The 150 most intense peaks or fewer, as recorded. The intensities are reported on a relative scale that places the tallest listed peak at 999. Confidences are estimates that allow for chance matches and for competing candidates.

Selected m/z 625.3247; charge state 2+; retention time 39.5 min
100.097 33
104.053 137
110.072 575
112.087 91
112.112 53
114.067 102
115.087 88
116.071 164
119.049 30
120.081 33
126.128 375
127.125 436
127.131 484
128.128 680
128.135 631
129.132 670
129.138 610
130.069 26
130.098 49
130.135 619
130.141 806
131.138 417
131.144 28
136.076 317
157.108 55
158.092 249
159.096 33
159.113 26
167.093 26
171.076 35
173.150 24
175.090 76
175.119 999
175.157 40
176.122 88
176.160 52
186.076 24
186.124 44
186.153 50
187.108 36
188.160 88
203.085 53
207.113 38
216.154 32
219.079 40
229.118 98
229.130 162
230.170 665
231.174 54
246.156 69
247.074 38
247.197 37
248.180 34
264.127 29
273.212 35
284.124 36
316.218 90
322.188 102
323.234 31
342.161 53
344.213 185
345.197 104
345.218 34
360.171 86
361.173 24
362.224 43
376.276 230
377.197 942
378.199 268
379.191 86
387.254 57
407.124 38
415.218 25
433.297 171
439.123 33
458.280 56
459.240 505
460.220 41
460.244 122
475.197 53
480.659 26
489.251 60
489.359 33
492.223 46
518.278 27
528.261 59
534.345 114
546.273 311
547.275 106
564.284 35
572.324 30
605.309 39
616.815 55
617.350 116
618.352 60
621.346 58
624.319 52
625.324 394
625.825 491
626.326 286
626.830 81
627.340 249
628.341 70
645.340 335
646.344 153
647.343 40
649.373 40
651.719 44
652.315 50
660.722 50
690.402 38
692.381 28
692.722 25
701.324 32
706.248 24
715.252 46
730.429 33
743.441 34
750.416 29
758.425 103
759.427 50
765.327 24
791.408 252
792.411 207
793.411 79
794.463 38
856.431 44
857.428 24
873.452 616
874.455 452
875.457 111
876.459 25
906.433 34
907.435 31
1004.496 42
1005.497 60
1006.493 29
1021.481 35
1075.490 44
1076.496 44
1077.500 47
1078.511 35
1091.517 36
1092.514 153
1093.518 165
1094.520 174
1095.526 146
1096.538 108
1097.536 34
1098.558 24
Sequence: (tmt)-NDSVLDMAR, very high
Matched intensity: 74%
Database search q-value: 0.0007
Species: Mus musculus
Order taken from the database: none
Fragment ions: 104.05: immonium M, 112.09: immonium R-NH3, 126.13: reporter, 127.13: reporter, 127.13: reporter, 128.13: reporter, 128.14: reporter, 129.13: reporter, 129.14: reporter, 130.14: reporter, 130.14: reporter, 131.14: reporter, 131.14: reporter, 157.11: y1-H2O+, 158.09: y1-NH3+, 159.10: y1-NH3+ 13C, 159.11: int SV-CO, 175.09: int MA-CO, 175.12: y1+, 176.12: y1+ 13C, 187.11: int SV, 203.09: int MA, 219.08: int DM-CO, 229.12: int LD, 229.13: y2-NH3+, 230.17: intact tag, 231.17: intact tag 13C, 246.16: y2+, 247.07: int DM, 316.22: a1+, 344.21: b1+, 345.22: b1+ 13C, 360.17: y3-NH3+, 361.17: y3-NH3+ 13C, 377.20: y3+, 378.20: y3+ 13C, 415.22: int DSVL, 459.24: b2+, 460.24: b2+ 13C, 475.20: y4-NH3+, 492.22: y4+, 518.28: a3+, 528.26: b3-H2O+, 546.27: b3+, 547.28: b3+ 13C, 605.31: y5+, 616.82: prec-NH3++, 617.35: a4+, 618.35: a4+ 13C, 625.32: prec++, 625.83: prec++ 13C, 626.33: prec++ 13C2, 626.83: prec++ 13C3, 645.34: b4+, 646.34: b4+ 13C, 647.34: b4+ 13C2, 730.43: a5+, 758.43: b5+, 759.43: b5+ 13C, 791.41: y7+, 792.41: y7+ 13C, 793.41: y7+ 13C2, 856.43: b6-NH3+, 857.43: b6-NH3+ 13C, 873.45: b6+, 874.46: b6+ 13C, 875.46: b6+ 13C2, 876.46: b6+ 13C3, 906.43: y8+, 907.44: y8+ 13C, 1004.50: b7+

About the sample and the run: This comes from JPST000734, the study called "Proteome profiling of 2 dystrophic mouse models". Source organism: Mus musculus. Conditions of this sample: strain: C57BL/6 background; material: tibialis anterior muscle; health: mixed: healthy and Duchenne muscular dystrophy models; time: 16 weeks of age; multiplexed genotypes: wild type, mdx, mdx52 (3 mice each); fraction: IEF fraction 21. Digest: trypsin. MS/MS on Q Exactive, fragmentation by HCD.